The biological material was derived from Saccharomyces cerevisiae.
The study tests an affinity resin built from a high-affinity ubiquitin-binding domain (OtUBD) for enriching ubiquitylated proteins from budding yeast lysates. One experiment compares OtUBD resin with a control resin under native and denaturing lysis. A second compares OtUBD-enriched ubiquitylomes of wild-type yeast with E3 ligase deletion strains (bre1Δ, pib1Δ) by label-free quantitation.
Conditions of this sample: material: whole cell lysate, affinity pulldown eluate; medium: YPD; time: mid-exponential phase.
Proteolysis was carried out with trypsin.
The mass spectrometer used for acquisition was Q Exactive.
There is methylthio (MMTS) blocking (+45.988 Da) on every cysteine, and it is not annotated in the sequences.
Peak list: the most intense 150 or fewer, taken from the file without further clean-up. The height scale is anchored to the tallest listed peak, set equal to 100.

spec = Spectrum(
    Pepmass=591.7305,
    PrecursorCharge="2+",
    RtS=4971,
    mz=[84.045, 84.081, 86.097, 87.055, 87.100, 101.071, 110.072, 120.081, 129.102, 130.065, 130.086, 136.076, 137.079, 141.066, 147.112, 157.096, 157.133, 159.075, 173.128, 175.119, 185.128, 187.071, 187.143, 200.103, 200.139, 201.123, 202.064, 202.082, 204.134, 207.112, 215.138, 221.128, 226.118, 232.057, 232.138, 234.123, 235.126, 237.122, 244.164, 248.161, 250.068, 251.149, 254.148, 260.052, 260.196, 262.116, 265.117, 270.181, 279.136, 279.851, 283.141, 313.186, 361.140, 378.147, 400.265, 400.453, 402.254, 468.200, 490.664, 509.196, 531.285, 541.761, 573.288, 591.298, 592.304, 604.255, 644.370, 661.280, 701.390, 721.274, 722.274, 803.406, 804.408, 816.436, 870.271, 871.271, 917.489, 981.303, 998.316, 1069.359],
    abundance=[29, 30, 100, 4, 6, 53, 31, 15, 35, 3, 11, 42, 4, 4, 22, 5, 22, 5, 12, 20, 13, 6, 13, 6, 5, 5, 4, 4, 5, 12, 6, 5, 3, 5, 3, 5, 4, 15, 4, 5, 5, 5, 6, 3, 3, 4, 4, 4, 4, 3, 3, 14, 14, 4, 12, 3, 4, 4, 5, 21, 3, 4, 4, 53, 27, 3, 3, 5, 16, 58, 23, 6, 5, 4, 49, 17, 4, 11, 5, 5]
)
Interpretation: LAQCPDCQGR (very strong, 99%)
Modified residues: only the fixed ones
Formula: C44H75N15O15S4
Monoisotopic mass: 1181.4450 Da
Precursor error: +1.2 ppm
Matched intensity: 46%
Protein match: DnaJ-related protein SCJ1 (SCJ1, P25303)
Position in protein: 182-191
Organism: Saccharomyces cerevisiae
Order not fixed by the main ion series: P5-D6, C7-Q8
Assigned peaks:
- 86.097: imm. L/I
- 721.274: y6
- 101.071: imm. Q
- 870.271: y7
- 84.045: imm. Q-NH3
- 722.274: y6 M+1
- 157.133: a2
- 509.196: y4
- 175.119: y1
- 871.271: y7 M+1
- 361.140: y6++
- 313.186: b3
- 185.128: b2
- 981.303: y8-NH3
- 87.100: imm. L/I M+1
- 1069.359: y9
- 490.664: y8-H2O++
- 232.138: y2